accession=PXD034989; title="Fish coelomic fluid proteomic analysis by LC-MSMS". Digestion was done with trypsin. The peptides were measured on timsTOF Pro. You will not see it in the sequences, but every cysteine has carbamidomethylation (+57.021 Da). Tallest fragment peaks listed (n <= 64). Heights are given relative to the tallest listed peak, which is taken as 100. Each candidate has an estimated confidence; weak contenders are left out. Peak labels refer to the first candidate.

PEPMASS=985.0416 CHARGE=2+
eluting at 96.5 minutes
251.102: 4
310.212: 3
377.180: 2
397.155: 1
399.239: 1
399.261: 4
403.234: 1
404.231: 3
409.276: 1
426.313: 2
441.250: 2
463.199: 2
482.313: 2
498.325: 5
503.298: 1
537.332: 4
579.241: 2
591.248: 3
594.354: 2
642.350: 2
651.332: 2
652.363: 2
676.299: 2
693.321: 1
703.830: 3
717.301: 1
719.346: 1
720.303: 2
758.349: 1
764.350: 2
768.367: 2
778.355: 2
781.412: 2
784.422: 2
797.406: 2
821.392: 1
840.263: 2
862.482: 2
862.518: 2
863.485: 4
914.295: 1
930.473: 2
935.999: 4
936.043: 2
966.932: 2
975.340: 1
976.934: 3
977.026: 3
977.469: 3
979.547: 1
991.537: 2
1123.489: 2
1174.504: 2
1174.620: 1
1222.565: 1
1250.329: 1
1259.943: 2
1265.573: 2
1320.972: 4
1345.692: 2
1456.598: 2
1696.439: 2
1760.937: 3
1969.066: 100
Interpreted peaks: y3 +EVR (403.234), y7 (862.482), b3 +VPL (310.212), b4 +V (409.276), b5 +Q (537.332), b6 +D (652.363), b7 +E (781.412), b9 +VV (979.547), parent (1969.066)
Likeliest peptide: VPLVQDEVVQNFVVEVR (highly likely)
Mass error: +0.3 ppm
Cleavages seen: 8 of 16
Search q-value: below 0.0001
Neutral mass: 1968.069 Da
Residues the ladder does not order: V1-L3, N11-V14, E15-R17